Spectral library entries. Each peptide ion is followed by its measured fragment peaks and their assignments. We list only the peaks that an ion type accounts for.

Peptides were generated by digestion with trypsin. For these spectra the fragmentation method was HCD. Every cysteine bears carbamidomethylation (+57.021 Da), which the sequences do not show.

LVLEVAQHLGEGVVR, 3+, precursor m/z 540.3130
- 143.118 | 29 <int. VA-CO>,
- 158.092 | 47 <y1-NH3>,
- 171.113 | 26 <int. VA>,
- 175.119 | 282 <y1>,
- 185.165 | 1000 <a2>,
- 200.103 | 25 <int. AQ>,
- 201.123 | 323 <int. EV-CO>,
- 213.160 | 599 <b2>,
- 215.139 | 153 <int. LE-CO>,
- 223.156 | 37 <int. HL-CO>,
- 229.118 | 677 <int. EV>,
- 243.134 | 281 <int. LE>,
- 244.093 | 21 <int. GEG>,
- 251.150 | 49 <int. HL>,
- 257.161 | 23 <y2-NH3>,
- 299.171 | 22 <int. VAQ>,
- 337.160 | 40 <int. AQH>,
- 342.203 | 84 <int. VLE>,
- 430.276 | 100 <y4>,
- 433.744 | 78 <y8^2>,
- 441.271 | 36 <int. VLEV>,
- 488.771 | 41 <y9-H2O^2>,
- 489.265 | 39 <y9-NH3^2>,
- 533.291 | 22 <y10^2>,
- 559.317 | 24 <y5>,
- 616.341 | 260 <y6>,
- 729.425 | 209 <y7>,
- 866.483 | 160 <y8>,
- 977.513 | 23 <y9-NH3>,
- 994.545 | 56 <y9>,
- 1065.583 | 73 <y10>
Chance of being right: 99%

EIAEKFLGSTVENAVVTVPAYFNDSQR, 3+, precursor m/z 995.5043
- 211.107 | 40 <int. VE-H2O>,
- 215.139 | 44 <a2>,
- 229.117 | 162 <int. VE>,
- 230.077 | 35 <int. ND>,
- 243.134 | 52 <b2>,
- 261.159 | 51 <int. FL>,
- 285.155 | 55 <int. NAV>,
- 286.149 | 82 <y2-NH3>,
- 303.177 | 45 <y2>,
- 332.163 | 74 <int. PAY>,
- 390.209 | 387 <y3>,
- 505.237 | 39 <y4>,
- 549.250 | 46 <y9^2>,
- 766.342 | 83 <y6>,
- 929.408 | 122 <y7>,
- 1000.456 | 58 <y8>,
- 1080.477 | 56 <y9-NH3>,
- 1097.500 | 1000 <y9>,
- 1196.565 | 62 <y10>,
- 1297.613 | 128 <y11>,
- 1396.683 | 106 <y12>,
- 1495.743 | 43 <y13>
Chance of being right: 99%

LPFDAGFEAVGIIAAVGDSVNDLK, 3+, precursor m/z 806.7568
- 171.112 | 238 <int. AV>,
- 183.148 | 141 <a2>,
- 185.128 | 410 <int. IA>,
- 187.070 | 140 <int. DA>,
- 187.107 | 271 <int. SV>,
- 199.180 | 215 <int. II-CO>,
- 201.123 | 254 <int. DL-CO>,
- 211.144 | 193 <b2>,
- 214.117 | 132 <int. VN>,
- 227.177 | 192 <int. II>,
- 228.135 | 190 <int. AVG>,
- 229.118 | 152 <int. DL>,
- 230.076 | 242 <int. ND>,
- 242.147 | 164 <int. AAV>,
- 242.186 | 136 <y2-H2O>,
- 256.166 | 203 <int. IAA>,
- 260.197 | 466 <y2>,
- 277.118 | 181 <int. FE>,
- 284.195 | 245 <int. GII>,
- 299.169 | 155 <int. AAVG>,
- 300.157 | 134 <int. EAV>,
- 329.145 | 147 <int. VND>,
- 343.162 | 217 <int. NDL>,
- 359.154 | 230 <int. VGDS>,
- 360.155 | 348 <int. PFD>,
- 375.224 | 230 <y3>,
- 472.245 | 264 <y4-NH3>,
- 489.266 | 452 <y4>,
- 675.366 | 389 <y6>,
- 847.413 | 725 <y8>,
- 877.411 | 421 <b8>,
- 946.483 | 459 <y9>,
- 948.440 | 617 <b9>,
- 1017.532 | 300 <y10>,
- 1088.564 | 327 <y11>,
- 1104.532 | 1000 <b11>,
- 1217.617 | 429 <b12>
Chance of being right: 98%